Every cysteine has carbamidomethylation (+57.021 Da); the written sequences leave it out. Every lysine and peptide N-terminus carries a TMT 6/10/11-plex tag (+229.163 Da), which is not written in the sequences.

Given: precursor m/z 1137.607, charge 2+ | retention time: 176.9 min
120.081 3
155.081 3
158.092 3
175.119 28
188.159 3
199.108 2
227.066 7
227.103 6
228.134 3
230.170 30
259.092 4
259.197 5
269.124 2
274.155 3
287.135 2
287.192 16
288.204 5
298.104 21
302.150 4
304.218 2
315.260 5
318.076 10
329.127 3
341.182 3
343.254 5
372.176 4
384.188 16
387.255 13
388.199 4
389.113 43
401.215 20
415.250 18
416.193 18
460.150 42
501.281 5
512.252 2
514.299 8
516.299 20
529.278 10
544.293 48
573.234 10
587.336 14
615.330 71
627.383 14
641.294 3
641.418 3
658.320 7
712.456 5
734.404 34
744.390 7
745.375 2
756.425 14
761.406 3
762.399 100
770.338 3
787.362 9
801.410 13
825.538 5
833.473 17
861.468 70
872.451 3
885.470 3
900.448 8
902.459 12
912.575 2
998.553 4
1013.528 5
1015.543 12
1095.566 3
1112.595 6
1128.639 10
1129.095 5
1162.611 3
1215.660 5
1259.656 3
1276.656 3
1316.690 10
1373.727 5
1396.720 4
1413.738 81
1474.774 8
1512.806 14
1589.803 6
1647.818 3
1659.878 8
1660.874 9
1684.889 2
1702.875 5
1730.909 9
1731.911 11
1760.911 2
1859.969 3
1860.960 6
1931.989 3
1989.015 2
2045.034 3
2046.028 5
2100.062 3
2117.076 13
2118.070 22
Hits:
  GQEAFVPGFNIEELLPER 99%
Calculated mass: 2273.1895 Da
Share of listed intensity explained: 71%
Cleavages seen: 16 of 17
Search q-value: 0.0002
From protein: Carbonic anhydrase 12 (CA12, O43570)
Location: 197-214
Precursor neutral mass: 2273.199 Da
Stretches of unproven order: P16-E17
Marked peaks: b5 at 762.399 | y12 at 1413.738 | b4 at 615.330 | b6 at 861.468 | b3 at 544.293 | a5 at 734.404 | cleaved tag at 230.170 | y1 at 175.119 | a3 at 516.299 | y3 at 401.215 | b2 at 415.250 | internal PGFN at 416.193 | a6 at 833.473 | y3-17 at 384.188 | b1 at 287.192 | a4 at 587.336 | y13 at 1512.806 | y5 at 627.383 | y6 at 756.425 | a2 at 387.255 | b8 at 1015.543 | y15+i at 1731.911 | internal PGFNI at 529.278 | y11 at 1316.690 | y14+i at 1660.874 | y15 at 1730.909 | y14 at 1659.878 | y4 at 514.299 | internal PGFNIE at 658.320 | b5-18 at 744.390 | internal PE at 227.103 | y16+i at 1860.960 | y9 at 1112.595 | p-17(2+) at 1129.095 | a1 at 259.197 | y12-17 at 1396.720 | y8 at 998.553 | internal PGF at 302.150 | internal EE at 259.092 | internal IEE at 372.176 | imm(F) at 120.081 | y16 at 1859.969 | y7 at 885.470 | b13 at 1647.818 | y10 at 1259.656 | internal PG at 155.081 | b10 at 1276.656 | y9-17 at 1095.566 | y1-17 at 158.092 | internal NI at 228.134 | b9 at 1162.611 | y2-17 at 287.135 | b5-17 at 745.375 | internal PE-28 at 199.108 | b14 at 1760.911

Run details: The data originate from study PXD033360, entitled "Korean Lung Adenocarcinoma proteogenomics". Sample: Homo sapiens. Experimental condition: material: lung tissue; clinical group: never-smoker lung adenocarcinoma without EGFR or ALK alteration; extract: tryptic peptides, high-pH reversed-phase fraction, global proteome; fraction: 13. The protease here was trypsin. Peptides were fragmented with HCD and the spectra were recorded on Q Exactive.